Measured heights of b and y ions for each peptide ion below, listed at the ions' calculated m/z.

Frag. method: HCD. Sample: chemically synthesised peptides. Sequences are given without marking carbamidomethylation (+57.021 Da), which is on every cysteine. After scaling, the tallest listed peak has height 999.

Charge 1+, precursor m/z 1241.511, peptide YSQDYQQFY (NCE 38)
182.081 304 y1+
251.103 999 b2+
329.150 192 y2+
379.161 206 b3+
494.188 714 b4+
657.251 75 b5+
785.310 34 b6+

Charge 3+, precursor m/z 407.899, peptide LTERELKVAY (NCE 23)
182.081 69 y1+
215.139 43 b2+
253.118 32 y2+
315.166 3 b5++
352.187 5 y3+
435.756 3 b7++
439.758 16 y7++
480.282 8 y4+
485.290 13 b8++
504.280 307 y8++
520.809 41 b9++
554.803 999 y9++
593.366 5 y5+
629.325 13 b5+
742.409 6 b6+
870.504 4 b7+

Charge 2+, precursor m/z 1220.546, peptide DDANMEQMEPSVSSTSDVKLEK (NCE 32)
231.061 122 b2+
416.141 361 b4+
517.334 215 y4+
547.182 230 b5+
616.403 255 y5+
676.224 130 b6+
804.283 109 b7+
935.323 164 b8+
1006.542 111 y9+
1093.573 170 y10+
1376.727 999 y13+
1505.769 201 y14+
1636.810 153 y15+
1764.868 101 y16+